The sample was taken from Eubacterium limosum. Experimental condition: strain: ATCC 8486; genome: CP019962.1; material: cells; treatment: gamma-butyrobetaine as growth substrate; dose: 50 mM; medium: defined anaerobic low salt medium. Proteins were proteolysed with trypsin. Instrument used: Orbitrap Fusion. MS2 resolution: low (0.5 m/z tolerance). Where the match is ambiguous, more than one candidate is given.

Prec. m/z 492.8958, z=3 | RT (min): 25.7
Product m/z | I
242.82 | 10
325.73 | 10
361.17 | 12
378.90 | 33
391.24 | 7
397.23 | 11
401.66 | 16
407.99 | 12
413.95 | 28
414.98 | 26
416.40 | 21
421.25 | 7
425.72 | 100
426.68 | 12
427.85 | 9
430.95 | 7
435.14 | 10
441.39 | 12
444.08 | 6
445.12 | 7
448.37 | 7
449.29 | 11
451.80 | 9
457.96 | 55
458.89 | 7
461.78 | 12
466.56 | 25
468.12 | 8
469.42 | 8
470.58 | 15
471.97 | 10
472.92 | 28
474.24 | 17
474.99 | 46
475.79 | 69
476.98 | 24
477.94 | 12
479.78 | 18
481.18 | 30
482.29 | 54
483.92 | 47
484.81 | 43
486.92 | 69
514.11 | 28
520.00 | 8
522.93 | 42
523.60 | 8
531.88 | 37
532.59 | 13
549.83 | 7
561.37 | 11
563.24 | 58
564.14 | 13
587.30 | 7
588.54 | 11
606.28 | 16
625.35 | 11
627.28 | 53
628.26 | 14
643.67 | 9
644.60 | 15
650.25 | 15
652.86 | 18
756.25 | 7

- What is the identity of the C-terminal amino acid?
  Lysine, written K.

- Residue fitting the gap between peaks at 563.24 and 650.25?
  The interval measures 87.01 and matches serine (S), residue mass 87.03.

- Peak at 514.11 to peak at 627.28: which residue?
  Gap: 113.17 | Match: leucine or isoleucine (L/I) | Residue mass: 113.08

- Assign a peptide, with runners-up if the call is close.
  * GDEIVIEASGDDEK | 0.99

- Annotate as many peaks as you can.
  y6 2+ 325.73; y7 2+ 361.17; b7 2+ 378.90; y3 391.24; y8 2+ 425.72; b9 2+ 457.96; y9 2+ 482.29; prec-H2O 3+ 486.92; b5 514.11; y10 2+ 531.88; y5 563.24; y5 isotope 564.14; y11 2+ 588.54; b6 627.28; b6 isotope 628.26; y6 650.25; y12 2+ 652.86; b7 756.25

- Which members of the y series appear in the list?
  y3, y5, y6, y7, y8, y9, y10, y11 and y12.

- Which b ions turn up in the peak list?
  b5, b6, b7 and b9.

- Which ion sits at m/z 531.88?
  At m/z 531.88: y10 2+, corresponding to the last 10 residues (VIEASGDDEK), charge 2+.